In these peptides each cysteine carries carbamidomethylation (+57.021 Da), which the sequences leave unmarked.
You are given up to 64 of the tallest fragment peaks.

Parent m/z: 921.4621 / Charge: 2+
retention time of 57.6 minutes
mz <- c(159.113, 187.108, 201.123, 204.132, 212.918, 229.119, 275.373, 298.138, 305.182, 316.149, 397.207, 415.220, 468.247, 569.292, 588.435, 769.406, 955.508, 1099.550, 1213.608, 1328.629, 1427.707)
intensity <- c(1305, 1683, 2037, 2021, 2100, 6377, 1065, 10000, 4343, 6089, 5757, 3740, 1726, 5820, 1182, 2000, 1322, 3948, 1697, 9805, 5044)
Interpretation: VESVVDNGSSVTVTYTGK, probability 0.99
Mods: none | Elemental formula: C78H128N20O31 | Precursor mass error: +2.3 ppm | Share of listed intensity explained: 93% | Cleavages seen: 12 of 17 | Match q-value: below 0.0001 | Source protein: Dihydrolipoyl dehydrogenase (lpdA, A0ACD4B9U1) | Location: 235-252 | Stretches of unproven order: V1-E2, G8-S9, S10-V11, T12-V13, G17-K18
Fragment annotation: 187.108: y2-NH3, 201.123: a2, 204.132: y2, 229.119: b2, 298.138: b3-H2O, 305.182: y3, 316.149: b3, 397.207: b4-H2O, 415.220: b4, 468.247: y4, 569.292: y5, 769.406: y7, 955.508: y9, 1099.550: y11, 1213.608: y12, 1328.629: y13, 1427.707: y14

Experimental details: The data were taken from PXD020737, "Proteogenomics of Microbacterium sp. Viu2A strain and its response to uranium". The sample was obtained from Microbacterium sp. Protein digestion was performed with trypsin. Spectra were acquired on Q Exactive HF.